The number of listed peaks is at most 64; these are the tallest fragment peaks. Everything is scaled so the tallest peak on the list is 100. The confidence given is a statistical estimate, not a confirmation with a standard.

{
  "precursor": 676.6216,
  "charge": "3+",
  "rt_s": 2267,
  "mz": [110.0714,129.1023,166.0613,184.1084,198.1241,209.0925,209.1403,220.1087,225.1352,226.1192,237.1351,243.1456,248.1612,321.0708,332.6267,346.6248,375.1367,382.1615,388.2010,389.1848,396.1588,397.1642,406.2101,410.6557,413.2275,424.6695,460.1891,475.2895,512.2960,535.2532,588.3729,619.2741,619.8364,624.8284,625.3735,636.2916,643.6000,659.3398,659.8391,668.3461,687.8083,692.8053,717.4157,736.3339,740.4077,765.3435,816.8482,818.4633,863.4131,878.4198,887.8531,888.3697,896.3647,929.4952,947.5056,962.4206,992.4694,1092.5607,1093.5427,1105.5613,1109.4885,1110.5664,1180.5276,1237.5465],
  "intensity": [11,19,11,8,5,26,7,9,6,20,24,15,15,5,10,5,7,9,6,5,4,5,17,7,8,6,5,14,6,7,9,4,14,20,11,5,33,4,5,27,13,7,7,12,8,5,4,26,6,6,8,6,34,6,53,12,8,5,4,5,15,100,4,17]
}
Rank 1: VHC[Carbamidomethyl]C[Carbamidomethyl]PHGAFC[Cysteinyl]DLVHTR (prob. 0.90)
Modifications: carbamidomethylation on C3, carbamidomethylation on C4 and cysteinylation on C10 | Chemical formula: C83H126N28O24S4 | Calculated mass: 2026.8383 Da | Error: +2.3 ppm | Matched intensity: 31% | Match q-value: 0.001 | Protein match: Progranulin (GRN, P28799) | Protein positions: 162-177 | Species: Homo sapiens | Measured neutral mass: 2026.843 Da | Order taken from the database: H14-R16
Fragment matches: 110.0714 = imm(H) | 209.1403 = a2 | 237.1351 = b2 | 396.1588 = b6 2+ | 397.1642 = b3 | 413.2275 = y3 | 424.6695 = b7 2+ | 460.1891 = b8 2+ | 512.2960 = y4 | 619.2741 = y10 2+ | 625.3735 = y5 | 643.6000 = y15 3+ | 687.8083 = y11 2+ | 736.3339 = y12 2+ | 740.4077 = y6 | 887.8531 = y14-NH3 2+ | 896.3647 = y14 2+ | 962.4206 = y7 | 1109.4885 = y8 | 1180.5276 = y9 | 1237.5465 = y10

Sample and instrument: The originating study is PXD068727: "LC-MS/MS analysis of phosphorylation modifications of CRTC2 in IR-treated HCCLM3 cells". Sample species: Homo sapiens. The study sought interaction partners and phosphorylation sites of CRTC2 after DNA damage. CRTC2 pull-down with Dynabeads from irradiated cells; reduction, alkylation, overnight trypsin digestion; EASY-nLC 1200 C18 nano-LC, 130 min gradient; Orbitrap Eclipse, data-dependent acquisition, MS1 60,000 and MS2 15,000 resolution. Sample conditions: strain: HCCLM3; material: cells; treatment: ionizing irradiation; extract: CRTC2 pull-down, tryptic digest. Peptides were produced with trypsin as the protease. Instrument = Orbitrap Eclipse; fragmentation = HCD.